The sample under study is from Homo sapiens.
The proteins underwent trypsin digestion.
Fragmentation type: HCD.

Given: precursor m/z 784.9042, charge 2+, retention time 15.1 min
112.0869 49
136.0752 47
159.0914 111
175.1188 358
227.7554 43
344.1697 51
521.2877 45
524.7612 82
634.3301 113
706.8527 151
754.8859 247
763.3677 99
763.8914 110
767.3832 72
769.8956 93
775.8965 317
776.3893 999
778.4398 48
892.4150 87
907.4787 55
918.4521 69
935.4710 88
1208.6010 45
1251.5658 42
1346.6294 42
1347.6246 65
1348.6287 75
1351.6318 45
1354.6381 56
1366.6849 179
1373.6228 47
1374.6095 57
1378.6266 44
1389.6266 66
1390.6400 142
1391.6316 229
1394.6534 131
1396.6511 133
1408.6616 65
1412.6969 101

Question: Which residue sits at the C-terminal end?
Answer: Arginine (R).

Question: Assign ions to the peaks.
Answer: 776.3893 (precursor-NH3^2), 175.1188 (y1), 775.8965 (precursor-H2O^2), 634.3301 (y5), 159.0914 (imm. W), 763.3677 (y6), 935.4710 (b5), 892.4150 (y7), 524.7612 (y8^2), 918.4521 (b5-NH3), 907.4787 (a5), 344.1697 (y2-NH3), 112.0869 (imm. R-NH3), 1208.6010 (b8), 521.2877 (b2)

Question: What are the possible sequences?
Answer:
1. [TMTpro]-SEREEVSSWR: firm

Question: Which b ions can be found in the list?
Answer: b2, b5 and b8.

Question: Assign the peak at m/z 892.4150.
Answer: The peak at m/z 892.4150 is assigned to y7, which represents the last 7 residues (EEVSSWR), charge 1+.